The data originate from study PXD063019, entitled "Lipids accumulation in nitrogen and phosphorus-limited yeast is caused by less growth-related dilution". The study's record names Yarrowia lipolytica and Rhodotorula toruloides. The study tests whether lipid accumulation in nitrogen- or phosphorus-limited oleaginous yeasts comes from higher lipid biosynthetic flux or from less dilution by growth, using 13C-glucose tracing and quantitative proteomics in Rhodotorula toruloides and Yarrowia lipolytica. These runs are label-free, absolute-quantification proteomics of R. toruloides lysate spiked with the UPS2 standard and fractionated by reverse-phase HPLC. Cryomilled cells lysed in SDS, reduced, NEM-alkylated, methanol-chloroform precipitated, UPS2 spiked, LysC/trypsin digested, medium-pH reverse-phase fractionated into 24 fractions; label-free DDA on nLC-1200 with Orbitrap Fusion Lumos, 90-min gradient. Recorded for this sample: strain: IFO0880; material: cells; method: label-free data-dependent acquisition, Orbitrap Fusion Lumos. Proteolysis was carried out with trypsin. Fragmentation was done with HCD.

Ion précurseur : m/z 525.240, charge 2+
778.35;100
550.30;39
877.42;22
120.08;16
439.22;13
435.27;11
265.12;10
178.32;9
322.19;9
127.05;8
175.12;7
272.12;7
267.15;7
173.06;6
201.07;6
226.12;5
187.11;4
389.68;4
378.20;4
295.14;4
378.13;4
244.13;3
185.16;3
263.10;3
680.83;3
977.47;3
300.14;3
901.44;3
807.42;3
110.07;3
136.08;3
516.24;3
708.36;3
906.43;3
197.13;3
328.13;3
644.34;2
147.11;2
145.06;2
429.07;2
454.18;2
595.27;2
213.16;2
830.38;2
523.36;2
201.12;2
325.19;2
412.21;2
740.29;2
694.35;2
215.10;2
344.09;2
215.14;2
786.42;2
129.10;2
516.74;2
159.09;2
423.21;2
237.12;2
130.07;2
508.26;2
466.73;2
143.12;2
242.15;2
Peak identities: [(175.12, "y1"), (322.19, "y2"), (435.27, "y3"), (550.30, "y4"), (778.35, "y5"), (389.68, "y5(2+)"), (877.42, "y6"), (439.22, "y6(2+)"), (173.06, "b2"), (272.12, "b3"), (145.06, "a2"), (244.13, "a3"), (187.11, "int DV-28"), (215.10, "int DV"), (300.14, "int VC[Nethylmaleimide]-28"), (328.13, "int VC[Nethylmaleimide]"), (344.09, "int C[Nethylmaleimide]D"), (120.08, "imm F")]
Proposed sequence: GDVC[Nethylmaleimide]DIFR (very high)
Mods: N-ethylmaleimide on C4; Elemental formula: C45H68N12O15S; Cleavages seen: 6 of 7; Neutral mass: 1048.465 Da; Stretches of unproven order: G1-D2